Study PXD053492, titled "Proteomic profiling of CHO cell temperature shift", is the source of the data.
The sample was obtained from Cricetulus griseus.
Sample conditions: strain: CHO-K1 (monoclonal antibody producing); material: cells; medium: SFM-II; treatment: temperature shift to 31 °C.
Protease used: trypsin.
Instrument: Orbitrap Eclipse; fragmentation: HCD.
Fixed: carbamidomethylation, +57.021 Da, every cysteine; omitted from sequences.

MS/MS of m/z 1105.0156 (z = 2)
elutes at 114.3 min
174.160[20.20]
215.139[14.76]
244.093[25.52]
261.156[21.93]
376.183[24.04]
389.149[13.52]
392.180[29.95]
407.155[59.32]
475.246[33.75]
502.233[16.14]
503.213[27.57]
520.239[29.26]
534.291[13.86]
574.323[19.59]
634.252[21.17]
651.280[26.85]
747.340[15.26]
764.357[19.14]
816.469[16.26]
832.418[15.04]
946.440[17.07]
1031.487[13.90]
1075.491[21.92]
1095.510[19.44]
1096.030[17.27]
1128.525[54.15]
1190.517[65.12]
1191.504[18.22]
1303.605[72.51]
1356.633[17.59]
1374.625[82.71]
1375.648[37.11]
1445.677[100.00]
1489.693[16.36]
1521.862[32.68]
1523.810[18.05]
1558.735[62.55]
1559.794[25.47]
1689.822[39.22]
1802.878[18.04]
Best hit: QDYLMLAALDENEEVVDGGK
Est. probability: 99%
Elemental formula: C94H149N23O36S; Theoretical neutral mass: 2208.0256 Da; Precursor mass error: -4.1 ppm; Share of listed intensity explained: 75%; Bonds covered: 15 of 19; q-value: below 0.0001; Protein: CCAAT/enhancer-binding protein zeta (Cebpz, G3HX93); Order not fixed by the main ion series: Q1-D2, G18-K20
Ion assignments: 244.093 = b2 | 261.156 = y3 | 376.183 = y4 | 389.149 = b3-H2O | 392.180 = internal DYL | 407.155 = b3 | 475.246 = y5 | 502.233 = b4-H2O | 503.213 = b4-NH3 | 520.239 = b4 | 574.323 = y6 | 634.252 = b5-NH3 | 651.280 = b5 | 747.340 = b6-NH3 | 764.357 = b6 | 832.418 = y8 | 946.440 = y9 | 1075.491 = y10 | 1096.030 = p-H2O²⁺ | 1190.517 = y11 | 1303.605 = y12 | 1356.633 = y13-H2O | 1374.625 = y13 | 1445.677 = y14 | 1558.735 = y15 | 1689.822 = y16 | 1802.878 = y17